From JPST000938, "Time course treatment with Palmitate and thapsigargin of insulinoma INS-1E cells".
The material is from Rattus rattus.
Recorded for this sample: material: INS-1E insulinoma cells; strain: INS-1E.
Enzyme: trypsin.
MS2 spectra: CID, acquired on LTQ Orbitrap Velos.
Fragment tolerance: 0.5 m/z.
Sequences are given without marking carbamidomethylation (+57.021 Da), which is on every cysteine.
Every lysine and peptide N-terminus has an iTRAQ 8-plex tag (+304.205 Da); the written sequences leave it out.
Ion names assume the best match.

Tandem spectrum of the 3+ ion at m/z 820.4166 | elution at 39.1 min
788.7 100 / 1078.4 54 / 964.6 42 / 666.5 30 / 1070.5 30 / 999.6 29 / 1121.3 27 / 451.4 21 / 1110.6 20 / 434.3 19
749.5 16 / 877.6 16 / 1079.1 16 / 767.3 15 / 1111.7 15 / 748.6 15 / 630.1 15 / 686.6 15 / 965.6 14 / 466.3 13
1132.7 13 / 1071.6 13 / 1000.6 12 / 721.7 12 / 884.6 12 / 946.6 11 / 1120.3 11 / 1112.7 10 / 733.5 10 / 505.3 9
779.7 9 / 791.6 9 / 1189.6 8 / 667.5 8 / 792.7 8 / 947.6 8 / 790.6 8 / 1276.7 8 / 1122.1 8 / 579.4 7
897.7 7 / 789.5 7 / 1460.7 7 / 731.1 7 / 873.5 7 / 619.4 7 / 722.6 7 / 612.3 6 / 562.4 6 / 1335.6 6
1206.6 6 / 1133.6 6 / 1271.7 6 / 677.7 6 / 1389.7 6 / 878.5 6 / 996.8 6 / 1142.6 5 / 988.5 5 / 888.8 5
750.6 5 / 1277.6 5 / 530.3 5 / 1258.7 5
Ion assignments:
451.4 → y1
579.4 → y2
666.5 → y3
884.6 → y5
999.6 → y6
1070.5 → y7
748.6 → y12++
434.3 → b1
505.3 → b2
619.4 → b3
733.5 → b4
790.6 → b5
877.6 → b6
964.6 → b7
1132.7 → b9
1189.6 → b10
1276.7 → b11
1389.7 → b12
1460.7 → b13
731.1 → b13++
788.7 → b14++
897.7 → b16++
562.4 → y2-NH3
946.6 → b7-H2O
1258.7 → b11-H2O
630.1 → b11-H2O++
686.6 → b12-H2O++
779.7 → b14-H2O++
667.5 → y3 isotope
878.5 → b6 isotope
965.6 → b7 isotope
1000.6 → y6 isotope
1071.6 → y7 isotope
1133.6 → b9 isotope
1277.6 → b11 isotope
Potential peptides:
1. EANNGSSPAGSLADAM[Oxidation]SQK [99%]
Mods: oxidation on M16
Calculated mass: 2458.2219 Da
Error: +2.5 ppm
Explained intensity: 62%
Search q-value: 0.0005
From protein: Signal transducer and activator of transcription 5B (Stat5b, P52632)
Residues: 122-140
Measured neutral mass: 2458.228 Da